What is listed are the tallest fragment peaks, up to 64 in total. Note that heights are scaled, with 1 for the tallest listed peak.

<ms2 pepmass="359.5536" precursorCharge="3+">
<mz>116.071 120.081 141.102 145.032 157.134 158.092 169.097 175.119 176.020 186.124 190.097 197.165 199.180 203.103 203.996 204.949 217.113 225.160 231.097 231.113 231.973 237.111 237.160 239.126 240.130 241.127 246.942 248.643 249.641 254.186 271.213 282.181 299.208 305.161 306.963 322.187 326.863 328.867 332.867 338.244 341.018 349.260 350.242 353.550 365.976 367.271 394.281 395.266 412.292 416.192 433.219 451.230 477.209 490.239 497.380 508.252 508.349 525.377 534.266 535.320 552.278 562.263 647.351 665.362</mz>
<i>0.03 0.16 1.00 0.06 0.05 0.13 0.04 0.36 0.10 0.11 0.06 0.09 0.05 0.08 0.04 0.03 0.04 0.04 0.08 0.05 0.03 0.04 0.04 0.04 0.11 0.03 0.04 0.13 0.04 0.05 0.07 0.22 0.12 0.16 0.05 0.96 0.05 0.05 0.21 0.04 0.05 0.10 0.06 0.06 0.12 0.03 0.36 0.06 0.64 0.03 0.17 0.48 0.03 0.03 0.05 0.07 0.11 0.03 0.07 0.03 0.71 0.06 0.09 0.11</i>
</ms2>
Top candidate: [Carbamidomethyl]-KLLLTEFR (low) / K[Carbamidomethyl]LLLTEFR (very low)
Same sequence; the site is what is uncertain.
Source protein: Nibrin (NBN, O60934) | Location: 653-660 | Organism: Homo sapiens | Neutral mass: 1075.639 Da
Fragment annotation, taking the likeliest candidate:
120.08,immonium F
141.10,b2-H2O²⁺
158.09,y1-NH3
175.12,y1
186.12,b1
203.10,internal TE-CO
217.11,y3-H2O²⁺
231.10,internal TE
254.19,b4-H2O²⁺
271.21,a2
282.18,b2-NH3
299.21,b2
305.16,y2-NH3
322.19,y2
353.55,precursor-H2O³⁺
394.28,b3-H2O
395.27,b3-NH3
412.29,b3
433.22,y3-H2O
451.23,y3
497.38,a4
508.35,b4-NH3
525.38,b4
534.27,y4-H2O
552.28,y4
647.35,y5-H2O
665.36,y5

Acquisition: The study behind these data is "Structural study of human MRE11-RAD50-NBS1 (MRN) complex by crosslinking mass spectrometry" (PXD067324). Organism of origin: Homo sapiens. Sample conditions: material: purified recombinant MRN complex with ATM and DNA; strain: Expi293F (expression host); treatment: BS3 crosslinking with 80 bp dsDNA, ATP and ATM; extract: in-gel trypsin digest. The digest was prepared with trypsin. Instrument for these spectra: Orbitrap Exploris 480. Fragment peaks have been charge-reduced to 1+ wherever their charge could be determined.